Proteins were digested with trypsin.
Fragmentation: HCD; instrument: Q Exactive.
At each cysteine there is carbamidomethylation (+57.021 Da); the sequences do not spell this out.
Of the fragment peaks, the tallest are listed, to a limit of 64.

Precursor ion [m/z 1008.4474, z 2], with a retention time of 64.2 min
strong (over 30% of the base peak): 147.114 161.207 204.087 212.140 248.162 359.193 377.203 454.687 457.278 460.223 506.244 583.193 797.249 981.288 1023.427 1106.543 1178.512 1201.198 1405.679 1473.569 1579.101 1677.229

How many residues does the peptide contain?
Its length is 17 residues.

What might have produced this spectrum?
[Gln->pyro-Glu]-QSDCHGEIIMDQLEETK [near certain, 99%]

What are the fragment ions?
{"147.114": "y1+", "248.162": "y2+", "359.193": "y3-H2O+", "377.203": "y3+", "506.244": "y4+", "797.249": "b7+", "1023.427": "b9+", "1106.543": "y9+", "1405.679": "y12+"}

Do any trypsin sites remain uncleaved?
No.

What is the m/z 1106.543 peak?
m/z 1106.543: y9+, the last 9 residues (IMDQLEETK), charge 1+.

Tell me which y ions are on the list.
y1, y2, y3, y4, y9 and y12.

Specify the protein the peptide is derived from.
CD59A glycoprotein (Cd59a, O55186), residues 66 to 82.